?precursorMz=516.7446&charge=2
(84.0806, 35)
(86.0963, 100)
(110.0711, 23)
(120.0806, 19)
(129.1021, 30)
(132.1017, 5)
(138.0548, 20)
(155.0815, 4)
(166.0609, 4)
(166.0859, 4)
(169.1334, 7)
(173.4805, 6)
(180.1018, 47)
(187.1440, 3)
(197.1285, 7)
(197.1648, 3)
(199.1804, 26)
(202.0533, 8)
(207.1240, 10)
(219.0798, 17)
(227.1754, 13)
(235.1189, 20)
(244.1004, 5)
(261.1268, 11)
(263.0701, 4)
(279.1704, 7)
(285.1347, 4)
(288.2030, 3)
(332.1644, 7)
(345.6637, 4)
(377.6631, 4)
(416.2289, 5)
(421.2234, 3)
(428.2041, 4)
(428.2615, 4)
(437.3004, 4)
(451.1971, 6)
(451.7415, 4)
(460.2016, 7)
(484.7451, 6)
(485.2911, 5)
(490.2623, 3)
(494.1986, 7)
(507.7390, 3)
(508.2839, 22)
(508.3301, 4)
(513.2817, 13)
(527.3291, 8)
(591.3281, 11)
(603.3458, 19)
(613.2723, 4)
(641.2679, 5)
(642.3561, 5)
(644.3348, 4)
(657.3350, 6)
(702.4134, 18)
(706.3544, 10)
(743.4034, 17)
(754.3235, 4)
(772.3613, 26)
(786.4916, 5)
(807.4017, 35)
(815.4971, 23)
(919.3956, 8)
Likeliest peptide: LM[+15.9949]DGSPHFL - 99%
Modified residues: oxidation on M2
Molecular formula: C46H69N11O14S
Precursor error: +0.0 ppm
Explained intensity: 34%
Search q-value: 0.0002
Fragment ions: y1 132.1017, y2 279.1704, y3 416.2289, y4 513.2817, y6 657.3350, y7 772.3613, y8 919.3956, y8(2+) 460.2016, b2 261.1268, b7 754.3235, b7(2+) 377.6631, b8(2+) 451.1971, y8-CH4SO(2+) 428.2041, b2-CH4SO 197.1285, parent-CH4SO(2+) 484.7451, parent-H2O(2+) 507.7390, imm. L/I 86.0963, imm. H 110.0711, imm. F 120.0806

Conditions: organism=Homo sapiens. The sample: run type: fraction series; strain: SK-N-MC expressing HLA-A*02:01; material: cells; health: Ewing sarcoma; treatment: interferon gamma; dose: 100 IU/mL; time: 24 h; extract: HLA class I peptides (bb7.2 immunoprecipitation); fraction: 3. The peptides went into the measurement without being digested by a protease. For these measurements the instrument was Orbitrap Fusion and fragmentation was done by HCD.